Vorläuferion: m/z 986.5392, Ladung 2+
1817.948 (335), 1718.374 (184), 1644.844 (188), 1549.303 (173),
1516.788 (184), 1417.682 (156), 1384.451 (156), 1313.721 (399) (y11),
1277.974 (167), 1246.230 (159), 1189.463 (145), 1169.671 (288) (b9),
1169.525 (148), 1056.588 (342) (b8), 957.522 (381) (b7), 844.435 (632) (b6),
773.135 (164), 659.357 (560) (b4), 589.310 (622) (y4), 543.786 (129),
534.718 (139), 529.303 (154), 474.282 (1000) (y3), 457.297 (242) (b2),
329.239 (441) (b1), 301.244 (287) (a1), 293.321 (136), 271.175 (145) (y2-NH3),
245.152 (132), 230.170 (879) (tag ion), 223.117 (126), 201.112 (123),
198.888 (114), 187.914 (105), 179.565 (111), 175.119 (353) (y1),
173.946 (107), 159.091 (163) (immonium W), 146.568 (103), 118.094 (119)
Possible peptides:
#1 [TMT6plex]-VQSDGQIVLVDDWIR (0.99)
Mods: a TMT 6/10/11-plex tag on the N-terminus
Formula: C85[13C]4H143N22[15N]O27
Calculated mass: 1971.0628 Da
Intensity explained: 64%
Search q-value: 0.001
Order taken from the database: S3-D4, G5-Q6, V10-D11, W13-I14

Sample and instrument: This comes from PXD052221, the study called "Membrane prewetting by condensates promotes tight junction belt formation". Sample species: Canis lupus familiaris. Cleavage enzyme: trypsin. For these measurements the instrument was Orbitrap Fusion Lumos.